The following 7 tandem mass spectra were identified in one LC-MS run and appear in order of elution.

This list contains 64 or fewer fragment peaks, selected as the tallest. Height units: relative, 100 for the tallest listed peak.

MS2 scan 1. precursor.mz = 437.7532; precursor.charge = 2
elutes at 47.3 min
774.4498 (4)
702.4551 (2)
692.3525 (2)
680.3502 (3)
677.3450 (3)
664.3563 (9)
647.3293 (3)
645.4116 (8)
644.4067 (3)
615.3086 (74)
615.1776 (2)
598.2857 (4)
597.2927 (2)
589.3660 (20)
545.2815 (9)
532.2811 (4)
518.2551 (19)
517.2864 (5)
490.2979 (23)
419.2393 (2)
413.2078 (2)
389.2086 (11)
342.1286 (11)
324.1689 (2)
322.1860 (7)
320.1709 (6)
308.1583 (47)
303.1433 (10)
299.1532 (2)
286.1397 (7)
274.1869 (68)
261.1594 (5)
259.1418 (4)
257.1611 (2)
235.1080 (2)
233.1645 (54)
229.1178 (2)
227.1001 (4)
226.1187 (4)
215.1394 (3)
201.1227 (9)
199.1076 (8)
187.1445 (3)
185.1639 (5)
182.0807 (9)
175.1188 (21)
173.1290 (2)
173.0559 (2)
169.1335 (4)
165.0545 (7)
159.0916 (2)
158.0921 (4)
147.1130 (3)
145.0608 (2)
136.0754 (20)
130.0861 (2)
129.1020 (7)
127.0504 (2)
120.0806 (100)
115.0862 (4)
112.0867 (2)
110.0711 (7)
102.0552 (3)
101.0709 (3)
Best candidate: GDIVTLTR - high, 90%
Elemental formula: C37H67N11O13
Annotated peaks:
774.4498 (4) unassigned
702.4551 (2) y6
692.3525 (2) unassigned
680.3502 (3) unassigned
677.3450 (3) unassigned
664.3563 (9) unassigned
647.3293 (3) unassigned
645.4116 (8) unassigned
644.4067 (3) unassigned
615.3086 (74) unassigned
615.1776 (2) unassigned
598.2857 (4) unassigned
597.2927 (2) unassigned
589.3660 (20) y5
545.2815 (9) unassigned
532.2811 (4) unassigned
518.2551 (19) unassigned
517.2864 (5) unassigned
490.2979 (23) y4
419.2393 (2) unassigned
413.2078 (2) unassigned
389.2086 (11) unassigned
342.1286 (11) unassigned
324.1689 (2) unassigned
322.1860 (7) unassigned
320.1709 (6) unassigned
308.1583 (47) unassigned
303.1433 (10) unassigned
299.1532 (2) unassigned
286.1397 (7) b3
274.1869 (68) unassigned
261.1594 (5) unassigned
259.1418 (4) y2-NH3
257.1611 (2) unassigned
235.1080 (2) unassigned
233.1645 (54) unassigned
229.1178 (2) unassigned
227.1001 (4) unassigned
226.1187 (4) unassigned
215.1394 (3) unassigned
201.1227 (9) unassigned
199.1076 (8) unassigned
187.1445 (3) unassigned
185.1639 (5) unassigned
182.0807 (9) unassigned
175.1188 (21) y1
173.1290 (2) unassigned
173.0559 (2) b2
169.1335 (4) unassigned
165.0545 (7) unassigned
159.0916 (2) unassigned
158.0921 (4) y1-NH3
147.1130 (3) unassigned
145.0608 (2) a2
136.0754 (20) unassigned
130.0861 (2) unassigned
129.1020 (7) unassigned
127.0504 (2) unassigned
120.0806 (100) unassigned
115.0862 (4) unassigned
112.0867 (2) immonium R-NH3
110.0711 (7) unassigned
102.0552 (3) unassigned
101.0709 (3) unassigned

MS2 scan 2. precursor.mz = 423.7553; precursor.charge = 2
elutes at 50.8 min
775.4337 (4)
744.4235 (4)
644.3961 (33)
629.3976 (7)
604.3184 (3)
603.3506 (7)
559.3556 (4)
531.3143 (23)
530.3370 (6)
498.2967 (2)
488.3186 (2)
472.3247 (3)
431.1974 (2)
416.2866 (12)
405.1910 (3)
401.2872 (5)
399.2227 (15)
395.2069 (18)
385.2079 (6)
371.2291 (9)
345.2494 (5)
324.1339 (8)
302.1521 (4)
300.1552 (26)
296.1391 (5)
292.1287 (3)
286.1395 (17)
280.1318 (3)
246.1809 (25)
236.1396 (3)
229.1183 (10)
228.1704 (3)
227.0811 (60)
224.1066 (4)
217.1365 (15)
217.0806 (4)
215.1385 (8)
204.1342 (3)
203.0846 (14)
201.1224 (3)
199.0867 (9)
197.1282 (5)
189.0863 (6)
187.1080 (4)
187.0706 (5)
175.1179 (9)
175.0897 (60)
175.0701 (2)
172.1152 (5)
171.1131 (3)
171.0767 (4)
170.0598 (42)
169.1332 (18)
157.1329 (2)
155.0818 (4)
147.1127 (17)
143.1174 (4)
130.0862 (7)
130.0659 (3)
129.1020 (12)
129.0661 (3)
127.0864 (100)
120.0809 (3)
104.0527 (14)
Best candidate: TSVSALIR - high, 90%
Elemental formula: C36H67N11O12
Annotated peaks:
775.4337 (4) unassigned
744.4235 (4) unassigned
644.3961 (33) unassigned
629.3976 (7) unassigned
604.3184 (3) unassigned
603.3506 (7) unassigned
559.3556 (4) y5
531.3143 (23) unassigned
530.3370 (6) unassigned
498.2967 (2) unassigned
488.3186 (2) unassigned
472.3247 (3) y4
431.1974 (2) unassigned
416.2866 (12) unassigned
405.1910 (3) unassigned
401.2872 (5) y3
399.2227 (15) unassigned
395.2069 (18) unassigned
385.2079 (6) unassigned
371.2291 (9) unassigned
345.2494 (5) unassigned
324.1339 (8) unassigned
302.1521 (4) unassigned
300.1552 (26) unassigned
296.1391 (5) unassigned
292.1287 (3) unassigned
286.1395 (17) unassigned
280.1318 (3) unassigned
246.1809 (25) unassigned
236.1396 (3) unassigned
229.1183 (10) unassigned
228.1704 (3) unassigned
227.0811 (60) unassigned
224.1066 (4) unassigned
217.1365 (15) unassigned
217.0806 (4) unassigned
215.1385 (8) unassigned
204.1342 (3) unassigned
203.0846 (14) unassigned
201.1224 (3) unassigned
199.0867 (9) unassigned
197.1282 (5) unassigned
189.0863 (6) b2
187.1080 (4) unassigned
187.0706 (5) unassigned
175.1179 (9) y1
175.0897 (60) unassigned
175.0701 (2) unassigned
172.1152 (5) unassigned
171.1131 (3) unassigned
171.0767 (4) b2-H2O
170.0598 (42) unassigned
169.1332 (18) unassigned
157.1329 (2) unassigned
155.0818 (4) unassigned
147.1127 (17) unassigned
143.1174 (4) unassigned
130.0862 (7) unassigned
130.0659 (3) unassigned
129.1020 (12) unassigned
129.0661 (3) unassigned
127.0864 (100) unassigned
120.0809 (3) unassigned
104.0527 (14) unassigned

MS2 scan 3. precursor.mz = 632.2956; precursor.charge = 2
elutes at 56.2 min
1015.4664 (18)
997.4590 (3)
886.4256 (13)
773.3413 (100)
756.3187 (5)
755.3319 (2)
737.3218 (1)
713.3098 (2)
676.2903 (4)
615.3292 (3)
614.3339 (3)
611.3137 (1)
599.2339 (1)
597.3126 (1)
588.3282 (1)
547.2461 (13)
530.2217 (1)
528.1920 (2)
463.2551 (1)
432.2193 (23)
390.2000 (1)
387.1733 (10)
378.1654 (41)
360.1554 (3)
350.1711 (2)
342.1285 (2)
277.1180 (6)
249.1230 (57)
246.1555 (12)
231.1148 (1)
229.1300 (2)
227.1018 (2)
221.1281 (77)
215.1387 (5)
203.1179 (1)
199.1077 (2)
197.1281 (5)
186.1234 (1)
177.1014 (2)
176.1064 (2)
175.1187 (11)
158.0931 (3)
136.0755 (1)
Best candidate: TFEIPEDGEAR - very high, 99%
Elemental formula: C54H82N14O21
Annotated peaks:
1015.4664 (18) y9
997.4590 (3) y9-H2O
886.4256 (13) y8
773.3413 (100) y7
756.3187 (5) y7-NH3
755.3319 (2) y7-H2O
737.3218 (1) unassigned
713.3098 (2) unassigned
676.2903 (4) y6
615.3292 (3) unassigned
614.3339 (3) unassigned
611.3137 (1) unassigned
599.2339 (1) internal PEDGEA
597.3126 (1) unassigned
588.3282 (1) unassigned
547.2461 (13) y5
530.2217 (1) y5-NH3
528.1920 (2) internal PEDGE
463.2551 (1) unassigned
432.2193 (23) y4
390.2000 (1) internal FEI
387.1733 (10) y7++
378.1654 (41) b3
360.1554 (3) b3-H2O
350.1711 (2) a3
342.1285 (2) internal PED
277.1180 (6) internal FE
249.1230 (57) b2
246.1555 (12) y2
231.1148 (1) b2-H2O
229.1300 (2) y2-NH3
227.1018 (2) internal PE
221.1281 (77) a2
215.1387 (5) unassigned
203.1179 (1) unassigned
199.1077 (2) internal PE-CO
197.1281 (5) unassigned
186.1234 (1) unassigned
177.1014 (2) unassigned
176.1064 (2) unassigned
175.1187 (11) y1
158.0931 (3) y1-NH3
136.0755 (1) unassigned

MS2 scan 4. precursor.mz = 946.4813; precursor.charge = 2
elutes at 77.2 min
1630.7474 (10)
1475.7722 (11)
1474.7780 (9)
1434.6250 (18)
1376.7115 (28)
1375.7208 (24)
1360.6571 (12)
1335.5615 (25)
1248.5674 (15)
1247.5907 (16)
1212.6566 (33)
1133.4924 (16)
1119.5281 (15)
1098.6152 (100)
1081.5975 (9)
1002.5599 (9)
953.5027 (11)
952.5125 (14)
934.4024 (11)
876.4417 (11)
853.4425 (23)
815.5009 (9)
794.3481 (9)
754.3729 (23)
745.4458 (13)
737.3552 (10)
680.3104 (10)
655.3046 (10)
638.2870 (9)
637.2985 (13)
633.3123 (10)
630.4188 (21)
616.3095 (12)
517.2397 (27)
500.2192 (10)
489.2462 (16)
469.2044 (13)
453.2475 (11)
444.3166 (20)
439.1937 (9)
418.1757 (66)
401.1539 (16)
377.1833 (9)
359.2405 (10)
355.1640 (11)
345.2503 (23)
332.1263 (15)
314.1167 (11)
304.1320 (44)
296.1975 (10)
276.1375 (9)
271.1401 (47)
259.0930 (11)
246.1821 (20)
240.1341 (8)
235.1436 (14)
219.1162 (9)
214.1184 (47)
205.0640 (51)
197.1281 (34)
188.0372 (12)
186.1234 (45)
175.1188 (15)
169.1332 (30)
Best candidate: NVGM(+15.99)VYNPGEANSVVVVK - very high, 99%
Elemental formula: C82H134N22O27S
Annotated peaks:
1630.7474 (10) unassigned
1475.7722 (11) y14 M+1
1474.7780 (9) y14
1434.6250 (18) unassigned
1376.7115 (28) unassigned
1375.7208 (24) y13
1360.6571 (12) unassigned
1335.5615 (25) unassigned
1248.5674 (15) unassigned
1247.5907 (16) unassigned
1212.6566 (33) y12
1133.4924 (16) unassigned
1119.5281 (15) unassigned
1098.6152 (100) y11
1081.5975 (9) y11-NH3
1002.5599 (9) unassigned
953.5027 (11) unassigned
952.5125 (14) unassigned
934.4024 (11) unassigned
876.4417 (11) unassigned
853.4425 (23) unassigned
815.5009 (9) y8
794.3481 (9) b7
754.3729 (23) unassigned
745.4458 (13) unassigned
737.3552 (10) unassigned
680.3104 (10) b6
655.3046 (10) unassigned
638.2870 (9) unassigned
637.2985 (13) unassigned
633.3123 (10) unassigned
630.4188 (21) y6
616.3095 (12) b6-CH4SO
517.2397 (27) b5
500.2192 (10) b5-NH3
489.2462 (16) a5
469.2044 (13) internal PGEAN
453.2475 (11) b5-CH4SO
444.3166 (20) y4
439.1937 (9) unassigned
418.1757 (66) b4
401.1539 (16) b4-NH3
377.1833 (9) internal VYN
359.2405 (10) unassigned
355.1640 (11) internal PGEA
345.2503 (23) y3
332.1263 (15) unassigned
314.1167 (11) unassigned
304.1320 (44) internal VGM(+15.99)
296.1975 (10) unassigned
276.1375 (9) unassigned
271.1401 (47) b3
259.0930 (11) unassigned
246.1821 (20) y2
240.1341 (8) unassigned
235.1436 (14) unassigned
219.1162 (9) unassigned
214.1184 (47) b2
205.0640 (51) internal GM(+15.99)
197.1281 (34) unassigned
188.0372 (12) unassigned
186.1234 (45) a2
175.1188 (15) unassigned
169.1332 (30) unassigned

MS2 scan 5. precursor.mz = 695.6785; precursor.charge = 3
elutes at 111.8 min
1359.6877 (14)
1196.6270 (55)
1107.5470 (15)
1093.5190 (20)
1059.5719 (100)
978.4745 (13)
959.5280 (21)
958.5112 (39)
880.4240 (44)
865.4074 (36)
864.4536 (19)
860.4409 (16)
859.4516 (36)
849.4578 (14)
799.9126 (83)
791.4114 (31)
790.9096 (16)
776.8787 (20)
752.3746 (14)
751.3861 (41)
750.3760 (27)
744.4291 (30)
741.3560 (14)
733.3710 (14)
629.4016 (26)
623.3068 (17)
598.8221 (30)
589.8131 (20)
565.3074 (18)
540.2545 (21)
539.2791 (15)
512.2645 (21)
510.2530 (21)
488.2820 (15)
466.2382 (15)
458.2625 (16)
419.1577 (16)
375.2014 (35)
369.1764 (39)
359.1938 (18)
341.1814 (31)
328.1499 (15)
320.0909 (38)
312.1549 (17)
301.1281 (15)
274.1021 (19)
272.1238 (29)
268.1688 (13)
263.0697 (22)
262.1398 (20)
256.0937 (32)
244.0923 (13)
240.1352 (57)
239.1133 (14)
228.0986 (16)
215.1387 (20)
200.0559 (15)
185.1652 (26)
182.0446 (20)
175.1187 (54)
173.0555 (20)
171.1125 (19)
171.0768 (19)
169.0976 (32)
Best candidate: SHLGAVEGIQDLDFDLAER - very high, 99%
Elemental formula: C90H141N25O32
Annotated peaks:
1359.6877 (14) unassigned
1196.6270 (55) unassigned
1107.5470 (15) b11
1093.5190 (20) y9
1059.5719 (100) unassigned
978.4745 (13) y8
959.5280 (21) unassigned
958.5112 (39) unassigned
880.4240 (44) unassigned
865.4074 (36) y7
864.4536 (19) b9
860.4409 (16) unassigned
859.4516 (36) unassigned
849.4578 (14) unassigned
799.9126 (83) unassigned
791.4114 (31) unassigned
790.9096 (16) unassigned
776.8787 (20) unassigned
752.3746 (14) unassigned
751.3861 (41) b8
750.3760 (27) y6
744.4291 (30) unassigned
741.3560 (14) unassigned
733.3710 (14) b8-H2O
629.4016 (26) unassigned
623.3068 (17) unassigned
598.8221 (30) unassigned
589.8131 (20) unassigned
565.3074 (18) b6
540.2545 (21) unassigned
539.2791 (15) unassigned
512.2645 (21) unassigned
510.2530 (21) unassigned
488.2820 (15) y4
466.2382 (15) b5
458.2625 (16) unassigned
419.1577 (16) unassigned
375.2014 (35) y3
369.1764 (39) unassigned
359.1938 (18) unassigned
341.1814 (31) unassigned
328.1499 (15) unassigned
320.0909 (38) unassigned
312.1549 (17) unassigned
301.1281 (15) unassigned
274.1021 (19) unassigned
272.1238 (29) unassigned
268.1688 (13) unassigned
263.0697 (22) unassigned
262.1398 (20) unassigned
256.0937 (32) unassigned
244.0923 (13) unassigned
240.1352 (57) unassigned
239.1133 (14) unassigned
228.0986 (16) unassigned
215.1387 (20) unassigned
200.0559 (15) unassigned
185.1652 (26) unassigned
182.0446 (20) unassigned
175.1187 (54) y1
173.0555 (20) unassigned
171.1125 (19) unassigned
171.0768 (19) unassigned
169.0976 (32) unassigned
Further peaks fit a co-eluting peptide: VGDM(+15.99)IAFDISHPC(+57.02)LTFDK (3+, m/z 694.66): y2 262.1398, b3 272.1238, b4 419.1577, y4 510.2530, y7 880.4240

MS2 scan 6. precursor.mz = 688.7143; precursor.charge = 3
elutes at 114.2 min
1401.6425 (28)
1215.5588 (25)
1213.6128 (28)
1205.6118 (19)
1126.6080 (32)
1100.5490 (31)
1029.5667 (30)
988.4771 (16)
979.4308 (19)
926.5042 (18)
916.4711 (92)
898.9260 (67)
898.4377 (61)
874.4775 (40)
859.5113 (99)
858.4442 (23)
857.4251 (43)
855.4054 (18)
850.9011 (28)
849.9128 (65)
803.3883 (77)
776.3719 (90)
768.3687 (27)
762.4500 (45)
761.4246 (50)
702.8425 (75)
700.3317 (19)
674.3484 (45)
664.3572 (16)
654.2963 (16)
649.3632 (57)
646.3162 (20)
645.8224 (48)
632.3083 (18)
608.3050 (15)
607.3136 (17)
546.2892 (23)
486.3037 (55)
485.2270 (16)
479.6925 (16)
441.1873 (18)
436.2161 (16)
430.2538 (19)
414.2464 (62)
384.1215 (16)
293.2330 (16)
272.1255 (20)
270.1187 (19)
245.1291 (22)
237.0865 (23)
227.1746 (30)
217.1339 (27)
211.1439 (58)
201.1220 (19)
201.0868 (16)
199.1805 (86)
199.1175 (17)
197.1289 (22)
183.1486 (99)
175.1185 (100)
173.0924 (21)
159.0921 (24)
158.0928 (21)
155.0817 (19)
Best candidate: LPAAIHEAAPSFPLYPTLR - high, 90%
Elemental formula: C98H150N24O25
Annotated peaks:
1401.6425 (28) unassigned
1215.5588 (25) unassigned
1213.6128 (28) unassigned
1205.6118 (19) unassigned
1126.6080 (32) unassigned
1100.5490 (31) unassigned
1029.5667 (30) unassigned
988.4771 (16) unassigned
979.4308 (19) unassigned
926.5042 (18) unassigned
916.4711 (92) unassigned
898.9260 (67) unassigned
898.4377 (61) unassigned
874.4775 (40) b9
859.5113 (99) y7
858.4442 (23) unassigned
857.4251 (43) unassigned
855.4054 (18) unassigned
850.9011 (28) unassigned
849.9128 (65) unassigned
803.3883 (77) unassigned
776.3719 (90) unassigned
768.3687 (27) unassigned
762.4500 (45) y6
761.4246 (50) unassigned
702.8425 (75) unassigned
700.3317 (19) unassigned
674.3484 (45) unassigned
664.3572 (16) unassigned
654.2963 (16) unassigned
649.3632 (57) y5
646.3162 (20) unassigned
645.8224 (48) unassigned
632.3083 (18) unassigned
608.3050 (15) unassigned
607.3136 (17) unassigned
546.2892 (23) unassigned
486.3037 (55) y4
485.2270 (16) unassigned
479.6925 (16) unassigned
441.1873 (18) unassigned
436.2161 (16) unassigned
430.2538 (19) y7++
414.2464 (62) unassigned
384.1215 (16) unassigned
293.2330 (16) unassigned
272.1255 (20) internal EAA
270.1187 (19) unassigned
245.1291 (22) unassigned
237.0865 (23) unassigned
227.1746 (30) unassigned
217.1339 (27) unassigned
211.1439 (58) b2
201.1220 (19) unassigned
201.0868 (16) unassigned
199.1805 (86) unassigned
199.1175 (17) unassigned
197.1289 (22) unassigned
183.1486 (99) a2
175.1185 (100) y1
173.0924 (21) unassigned
159.0921 (24) unassigned
158.0928 (21) y1-NH3
155.0817 (19) unassigned

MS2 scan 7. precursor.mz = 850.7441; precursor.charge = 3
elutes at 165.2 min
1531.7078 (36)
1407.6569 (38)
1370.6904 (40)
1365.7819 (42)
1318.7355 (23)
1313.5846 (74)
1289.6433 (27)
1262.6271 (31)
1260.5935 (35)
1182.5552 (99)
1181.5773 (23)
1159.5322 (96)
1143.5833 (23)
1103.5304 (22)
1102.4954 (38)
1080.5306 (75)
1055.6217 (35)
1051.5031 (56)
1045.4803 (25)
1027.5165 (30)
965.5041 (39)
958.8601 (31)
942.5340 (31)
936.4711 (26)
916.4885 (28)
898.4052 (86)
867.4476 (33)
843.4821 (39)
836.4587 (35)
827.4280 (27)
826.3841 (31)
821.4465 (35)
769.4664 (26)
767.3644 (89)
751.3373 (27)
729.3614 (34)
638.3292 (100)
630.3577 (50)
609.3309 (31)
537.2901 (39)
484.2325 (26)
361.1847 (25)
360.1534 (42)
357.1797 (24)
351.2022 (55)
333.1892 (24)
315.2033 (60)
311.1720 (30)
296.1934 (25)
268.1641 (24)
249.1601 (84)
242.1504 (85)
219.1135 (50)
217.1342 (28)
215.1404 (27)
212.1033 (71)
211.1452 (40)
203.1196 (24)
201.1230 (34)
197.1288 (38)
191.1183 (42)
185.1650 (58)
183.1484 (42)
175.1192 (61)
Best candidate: YIPAWENLGVFTGGFMESFQTR - high, 90%
Elemental formula: C119H168N28O33S
Annotated peaks:
1531.7078 (36) unassigned
1407.6569 (38) y12
1370.6904 (40) unassigned
1365.7819 (42) unassigned
1318.7355 (23) unassigned
1313.5846 (74) unassigned
1289.6433 (27) unassigned
1262.6271 (31) unassigned
1260.5935 (35) unassigned
1182.5552 (99) unassigned
1181.5773 (23) unassigned
1159.5322 (96) y10
1143.5833 (23) b10
1103.5304 (22) unassigned
1102.4954 (38) y9
1080.5306 (75) unassigned
1055.6217 (35) unassigned
1051.5031 (56) unassigned
1045.4803 (25) y8
1027.5165 (30) unassigned
965.5041 (39) unassigned
958.8601 (31) unassigned
942.5340 (31) unassigned
936.4711 (26) unassigned
916.4885 (28) unassigned
898.4052 (86) y7
867.4476 (33) unassigned
843.4821 (39) unassigned
836.4587 (35) unassigned
827.4280 (27) unassigned
826.3841 (31) unassigned
821.4465 (35) unassigned
769.4664 (26) unassigned
767.3644 (89) y6
751.3373 (27) unassigned
729.3614 (34) unassigned
638.3292 (100) y5
630.3577 (50) unassigned
609.3309 (31) unassigned
537.2901 (39) unassigned
484.2325 (26) unassigned
361.1847 (25) unassigned
360.1534 (42) unassigned
357.1797 (24) internal ENL
351.2022 (55) unassigned
333.1892 (24) unassigned
315.2033 (60) unassigned
311.1720 (30) unassigned
296.1934 (25) unassigned
268.1641 (24) unassigned
249.1601 (84) a2
242.1504 (85) unassigned
219.1135 (50) unassigned
217.1342 (28) unassigned
215.1404 (27) unassigned
212.1033 (71) unassigned
211.1452 (40) unassigned
203.1196 (24) unassigned
201.1230 (34) unassigned
197.1288 (38) unassigned
191.1183 (42) unassigned
185.1650 (58) unassigned
183.1484 (42) unassigned
175.1192 (61) y1
Further peaks fit a co-eluting peptide: SIPFDPIKDFEPIAPVATVPNVLVVNPAFPAK (4+, m/z 851.47): b2 201.1230, y3 315.2033, y6 630.3577, y10 1055.6217, b11 1289.6433, y13 1365.7819

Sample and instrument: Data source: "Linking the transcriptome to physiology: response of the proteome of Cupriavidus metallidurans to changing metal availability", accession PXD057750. The sample was obtained from Cupriavidus metallidurans CH34. Conditions of this sample: medium: Tris-buffered mineral salt medium with sodium gluconate. Proteolytic enzyme: trypsin. Instrument and fragmentation method: Orbitrap Exploris 480, HCD.